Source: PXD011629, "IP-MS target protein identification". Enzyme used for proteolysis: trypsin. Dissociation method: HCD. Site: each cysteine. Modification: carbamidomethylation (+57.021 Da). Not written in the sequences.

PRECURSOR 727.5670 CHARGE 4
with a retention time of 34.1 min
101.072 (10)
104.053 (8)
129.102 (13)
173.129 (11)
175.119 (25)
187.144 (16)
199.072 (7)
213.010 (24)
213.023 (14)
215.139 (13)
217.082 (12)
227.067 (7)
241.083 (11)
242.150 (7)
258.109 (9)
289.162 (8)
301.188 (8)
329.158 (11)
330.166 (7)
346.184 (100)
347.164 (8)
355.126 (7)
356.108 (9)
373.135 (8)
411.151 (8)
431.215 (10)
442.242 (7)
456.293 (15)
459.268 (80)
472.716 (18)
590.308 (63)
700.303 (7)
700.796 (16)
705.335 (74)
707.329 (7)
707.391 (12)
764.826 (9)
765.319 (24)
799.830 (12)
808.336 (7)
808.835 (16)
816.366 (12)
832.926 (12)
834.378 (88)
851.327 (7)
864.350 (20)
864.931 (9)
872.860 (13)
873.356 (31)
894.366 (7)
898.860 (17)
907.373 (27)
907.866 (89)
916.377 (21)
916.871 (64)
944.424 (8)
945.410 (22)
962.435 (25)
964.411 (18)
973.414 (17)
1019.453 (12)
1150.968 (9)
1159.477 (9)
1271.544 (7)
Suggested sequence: LTDTSKDEEN[+0.9840]HEESESLQEDMLGNR
Confidence in the match: fairly confident
Matched intensity: 78%; Bond coverage: 18 of 24; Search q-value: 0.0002; Source protein: Cell division cycle and apoptosis regulator protein 1 (CCAR1, Q8IX12); Taxon: Homo sapiens; Precursor neutral mass: 2906.239 Da
Marked peaks: {"346.18": "y(3)+", "907.87": "b(16)-H2O++", "834.38": "y(7)+", "459.27": "y(4)+", "705.34": "y(6)+", "916.87": "b(16)++", "590.31": "y(5)+", "873.36": "b(15)++", "175.12": "y(1)+", "962.44": "y(8)+", "765.32": "b(13)++", "945.41": "y(8)-NH3+", "864.35": "b(15)-H2O++", "472.72": "y(8)-H2O++", "964.41": "b(17)-H2O++", "973.41": "b(17)++", "187.14": "a(2)+", "808.84": "b(14)++", "700.80": "b(12)++", "215.14": "b(2)+", "217.08": "int. TD", "1019.45": "b(9)+", "799.83": "b(14)-H2O++", "816.37": "y(7)-H2O+", "329.16": "y(3)-NH3+", "101.07": "Imm-Q", "431.22": "b(4)+", "1150.97": "b(20)-NH3++", "1159.48": "b(20)++", "258.11": "int. QE", "944.42": "y(8)-H2O+", "373.14": "int. QED", "104.05": "Imm-M", "289.16": "y(2)+", "199.07": "int. TD-H2O", "1271.54": "b(11)+", "330.17": "b(3)+", "242.15": "int. LQ", "355.13": "int. QED-H2O", "442.24": "y(4)-NH3+"}